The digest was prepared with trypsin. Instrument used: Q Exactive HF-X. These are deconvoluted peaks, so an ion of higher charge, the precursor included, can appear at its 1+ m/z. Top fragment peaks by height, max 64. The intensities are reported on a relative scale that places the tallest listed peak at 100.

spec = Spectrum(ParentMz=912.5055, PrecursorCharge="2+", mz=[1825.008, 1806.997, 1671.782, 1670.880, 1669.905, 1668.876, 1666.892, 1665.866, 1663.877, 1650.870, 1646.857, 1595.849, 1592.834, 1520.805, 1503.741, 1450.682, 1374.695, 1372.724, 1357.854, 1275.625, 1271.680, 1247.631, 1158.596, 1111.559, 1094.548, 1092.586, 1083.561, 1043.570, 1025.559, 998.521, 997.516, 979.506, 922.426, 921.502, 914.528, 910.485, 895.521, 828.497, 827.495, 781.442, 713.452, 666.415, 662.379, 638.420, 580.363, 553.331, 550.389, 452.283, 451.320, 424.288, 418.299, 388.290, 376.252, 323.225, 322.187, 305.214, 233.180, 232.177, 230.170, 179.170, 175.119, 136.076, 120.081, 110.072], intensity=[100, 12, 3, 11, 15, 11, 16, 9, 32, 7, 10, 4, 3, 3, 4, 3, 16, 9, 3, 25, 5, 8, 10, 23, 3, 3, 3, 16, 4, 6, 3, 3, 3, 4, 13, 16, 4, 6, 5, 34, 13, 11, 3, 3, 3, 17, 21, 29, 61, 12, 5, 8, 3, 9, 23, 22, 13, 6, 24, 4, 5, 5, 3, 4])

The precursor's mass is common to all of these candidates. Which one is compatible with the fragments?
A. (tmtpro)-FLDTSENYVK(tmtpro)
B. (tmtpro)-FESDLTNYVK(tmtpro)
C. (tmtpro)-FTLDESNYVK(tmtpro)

C

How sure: very strong, 99%
Fragment assignments:
| m/z | ion |
|---|---|
| 120.081 | F immonium |
| 136.076 | Y immonium |
| 305.214 | tag ion |
| 424.288 | a1 |
| 451.320 | y1 |
| 452.283 | b1 |
| 550.389 | y2 |
| 553.331 | b2 |
| 638.420 | a3 |
| 666.415 | b3 |
| 713.452 | y3 |
| 781.442 | b4 |
| 827.495 | y4 |
| 910.485 | b5 |
| 914.528 | y5 |
| 979.506 | b6-H2O |
| 997.516 | b6 |
| 1025.559 | y6-H2O |
| 1043.570 | y6 |
| 1083.561 | a7 |
| 1111.559 | b7 |
| 1158.596 | y7 |
| 1271.680 | y8 |
| 1372.724 | y9 |